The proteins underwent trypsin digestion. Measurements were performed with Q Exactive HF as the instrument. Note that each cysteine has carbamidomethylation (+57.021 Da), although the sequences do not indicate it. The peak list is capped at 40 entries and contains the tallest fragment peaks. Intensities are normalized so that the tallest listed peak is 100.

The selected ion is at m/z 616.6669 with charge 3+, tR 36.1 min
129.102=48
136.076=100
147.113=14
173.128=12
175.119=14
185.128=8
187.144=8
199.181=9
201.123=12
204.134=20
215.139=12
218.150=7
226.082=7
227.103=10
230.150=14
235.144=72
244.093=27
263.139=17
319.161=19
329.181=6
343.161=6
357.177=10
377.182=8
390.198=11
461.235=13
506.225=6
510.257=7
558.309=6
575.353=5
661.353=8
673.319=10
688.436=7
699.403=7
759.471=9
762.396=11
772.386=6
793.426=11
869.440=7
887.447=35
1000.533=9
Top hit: YVNEITKLPETVAAN[Deamidated]GK
Certainty: confident, 99%
Mods: deamidation on N15 | Elemental formula: C82H134N20O28 | Theoretical neutral mass: 1846.9676 Da | Intensity explained: 83% | Cleavages seen: 11 of 16 | Precursor neutral mass: 1846.979 Da
What each peak is: 129.10 = y1-H2O | 136.08 = Y immonium | 147.11 = y1 | 173.13 = int. TV-CO | 187.14 = int. IT-CO | 201.12 = int. TV | 204.13 = y2 | 215.14 = int. IT | 226.08 = int. NE-H2O | 227.10 = int. PE | 230.15 = int. TK | 235.14 = a2 | 244.09 = int. NE | 263.14 = b2 | 319.16 = y3 | 343.16 = int. VNE | 357.18 = int. NEI | 377.18 = b3 | 390.20 = y4 | 461.24 = y5 | 506.23 = b4 | 661.35 = y7 | 772.39 = y8-H2O | 793.43 = y15++ | 869.44 = y9-H2O | 887.45 = y9 | 1000.53 = y10